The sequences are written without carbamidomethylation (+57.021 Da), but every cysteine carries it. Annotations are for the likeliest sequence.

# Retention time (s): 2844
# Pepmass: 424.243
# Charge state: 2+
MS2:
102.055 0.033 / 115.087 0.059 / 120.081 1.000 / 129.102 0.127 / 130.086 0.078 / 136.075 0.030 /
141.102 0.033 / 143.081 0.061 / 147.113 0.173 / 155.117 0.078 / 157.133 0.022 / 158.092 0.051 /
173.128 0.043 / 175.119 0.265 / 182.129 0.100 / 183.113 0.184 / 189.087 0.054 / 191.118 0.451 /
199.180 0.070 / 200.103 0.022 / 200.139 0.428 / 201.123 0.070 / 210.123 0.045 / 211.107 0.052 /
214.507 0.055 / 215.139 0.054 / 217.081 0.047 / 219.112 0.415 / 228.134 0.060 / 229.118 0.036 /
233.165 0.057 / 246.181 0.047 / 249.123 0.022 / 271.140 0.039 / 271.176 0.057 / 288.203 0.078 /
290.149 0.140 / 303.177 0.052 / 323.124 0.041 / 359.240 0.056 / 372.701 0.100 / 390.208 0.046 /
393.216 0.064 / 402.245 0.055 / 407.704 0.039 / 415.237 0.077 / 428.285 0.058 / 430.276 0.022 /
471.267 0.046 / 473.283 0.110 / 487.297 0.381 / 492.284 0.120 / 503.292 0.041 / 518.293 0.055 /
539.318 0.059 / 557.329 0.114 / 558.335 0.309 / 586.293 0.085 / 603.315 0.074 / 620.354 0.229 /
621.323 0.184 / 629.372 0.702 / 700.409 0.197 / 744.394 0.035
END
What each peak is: y1 +R (175.119); y2 +I (288.203); y3 +A (359.240); y4 +A (430.276); y5 +G (487.297); y6 +A (558.335); y7 +A (629.372); y8 +A (700.409); b2 +FA (219.112); b3 +A (290.149); y1-17 (158.092); y2-17 (271.176); a2 (191.118); precursor-18^2 (415.237); int. AA-28 (115.087); int. AA (143.081); int. AAG (200.103); int. AAAG (271.140); immonium F (120.081)
Best match: FAAAGAAIR 99%
PTMs: none | Elemental formula: C38H62N12O10 | Calculated mass: 846.4712 Da | Share of listed intensity explained: 55% | Cleavages seen: 8 of 8 | Observed mass: 846.471 Da | Order not fixed by the main ion series: none

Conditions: The enzyme used for digestion was trypsin. The mass spectrometer was Q Exactive HF.